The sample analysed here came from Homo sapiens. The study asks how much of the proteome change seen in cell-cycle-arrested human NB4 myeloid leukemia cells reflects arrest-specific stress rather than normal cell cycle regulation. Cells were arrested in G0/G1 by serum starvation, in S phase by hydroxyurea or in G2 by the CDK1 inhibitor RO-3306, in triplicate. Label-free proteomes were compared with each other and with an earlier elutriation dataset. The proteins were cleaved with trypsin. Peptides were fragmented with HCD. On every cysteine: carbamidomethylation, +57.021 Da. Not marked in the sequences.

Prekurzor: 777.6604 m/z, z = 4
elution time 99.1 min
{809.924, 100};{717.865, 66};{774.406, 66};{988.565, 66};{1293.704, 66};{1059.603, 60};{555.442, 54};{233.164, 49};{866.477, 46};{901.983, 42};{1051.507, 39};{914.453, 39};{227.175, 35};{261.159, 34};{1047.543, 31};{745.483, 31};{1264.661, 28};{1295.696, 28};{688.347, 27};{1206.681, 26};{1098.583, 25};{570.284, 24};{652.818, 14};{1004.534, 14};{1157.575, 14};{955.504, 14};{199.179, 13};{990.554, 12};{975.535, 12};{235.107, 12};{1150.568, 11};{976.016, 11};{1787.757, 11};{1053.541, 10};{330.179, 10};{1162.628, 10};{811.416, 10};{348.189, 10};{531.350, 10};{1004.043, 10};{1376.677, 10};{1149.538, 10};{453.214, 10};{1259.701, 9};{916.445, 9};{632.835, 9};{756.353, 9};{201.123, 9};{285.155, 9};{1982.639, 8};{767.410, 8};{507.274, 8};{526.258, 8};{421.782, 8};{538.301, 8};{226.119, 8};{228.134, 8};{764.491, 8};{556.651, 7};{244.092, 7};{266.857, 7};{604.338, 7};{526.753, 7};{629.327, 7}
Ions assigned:
m/z 914.45: y9
m/z 1051.51: y10 +H
m/z 526.26: y10++
m/z 1150.57: y11 +V
m/z 717.87: y14++ +GNI
m/z 774.41: y15++ +L
m/z 809.92: y16++ +A
m/z 866.48: y17++ +L
m/z 901.98: y18++ +A
m/z 975.54: y19++ +F
m/z 1004.04: y20++ +G
m/z 1047.54: y21++ +S
m/z 227.18: b2 +LL
m/z 1157.58: b11
m/z 199.18: a2
m/z 285.16: LGN internal
Candidates, best first:
* LLVENSQQTSGFALALGNIVHGLSVCGHGK picked at isotope +1 90%
Chemical formula: C135H220N40O42S | Theoretical neutral mass: 3105.6030 Da | Bond coverage: 12 of 29 | From protein: Focadhesin (FOCAD, Q5VW36) | Residues: 1218-1247 | Protein's organism: Homo sapiens | Precursor neutral mass: 3106.612 Da (M+1 peak) | Residues the ladder does not order: V3-T9, G17-I19, G22-K30